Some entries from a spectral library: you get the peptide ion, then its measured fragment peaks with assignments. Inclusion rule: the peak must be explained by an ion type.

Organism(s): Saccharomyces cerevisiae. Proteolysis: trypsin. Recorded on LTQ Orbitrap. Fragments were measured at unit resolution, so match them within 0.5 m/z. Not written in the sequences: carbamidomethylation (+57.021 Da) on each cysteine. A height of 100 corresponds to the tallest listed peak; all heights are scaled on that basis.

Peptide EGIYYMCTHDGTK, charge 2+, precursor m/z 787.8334
305.27 4 y3
420.28 3 y4
556.84 2 y9^2+
557.49 3 y5
638.47 15 y10^2+
694.97 4 y11^2+
723.47 5 y12^2+
757.26 5 b6
758.23 2 b6 M+1
778.86 100 p-H2O^2+
818.41 11 y7
949.48 20 y8
1112.59 17 y9
1155.47 2 b9
1252.64 5 b10-H2O
1270.44 7 b10
1275.63 7 y10
Estimated confidence: firm

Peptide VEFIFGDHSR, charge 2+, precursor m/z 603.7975
175.12 3 y1
201.12 4 a2
229.21 9 b2
359.73 9 y6^2+
376.03 16 b3
399.40 15 y3
489.68 49 y8^2+ or b4
514.43 4 y4
571.43 42 y5
594.64 100 p-H2O^2+
700.55 5 y6-H2O
718.42 88 y6
831.43 15 y7
960.58 4 y8-H2O
978.66 28 y8
1107.53 3 y9
Estimated confidence: firm